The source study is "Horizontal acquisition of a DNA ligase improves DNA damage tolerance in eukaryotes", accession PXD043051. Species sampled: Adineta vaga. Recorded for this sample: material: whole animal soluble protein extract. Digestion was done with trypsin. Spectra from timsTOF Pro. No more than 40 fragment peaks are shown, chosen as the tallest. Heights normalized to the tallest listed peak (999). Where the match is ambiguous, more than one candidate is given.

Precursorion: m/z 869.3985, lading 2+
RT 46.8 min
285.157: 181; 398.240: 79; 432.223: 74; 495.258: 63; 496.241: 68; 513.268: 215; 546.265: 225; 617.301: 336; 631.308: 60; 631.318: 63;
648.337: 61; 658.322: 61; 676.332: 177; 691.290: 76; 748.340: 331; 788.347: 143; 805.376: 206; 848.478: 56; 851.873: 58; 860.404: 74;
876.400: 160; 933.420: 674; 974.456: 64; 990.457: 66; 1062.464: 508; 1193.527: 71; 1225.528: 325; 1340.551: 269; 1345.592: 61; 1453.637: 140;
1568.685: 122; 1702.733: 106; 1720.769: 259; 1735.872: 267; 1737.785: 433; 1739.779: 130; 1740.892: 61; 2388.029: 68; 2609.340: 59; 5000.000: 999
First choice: GLNLDYEGQMANEQR
How sure: 99%
Modifications: none | Monoisotopic mass: 1736.7788 Da | Precursor mass error: +2.1 ppm | Intensity explained: 64% | Cleavages seen: 10 of 14 | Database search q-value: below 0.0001 | Stretches of unproven order: G1-N3, E13-R15
Fragment annotation: 432.223 -> y_3 | 546.265 -> y_4 | 617.301 -> y_5 | 748.340 -> y_6 | 876.400 -> y_7 | 933.420 -> y_8 | 1062.464 -> y_9 | 1225.528 -> y_10 | 1340.551 -> y_11 | 1453.637 -> y_12 | 285.157 -> b_3 | 398.240 -> b_4 | 513.268 -> b_5 | 676.332 -> b_6 | 805.376 -> b_7 | 990.457 -> b_9 | 495.258 -> b_5-H2O | 496.241 -> b_5-NH3 | 658.322 -> b_6-H2O | 788.347 -> b_7-NH3 | 648.337 -> a_6 | 1737.785 -> parent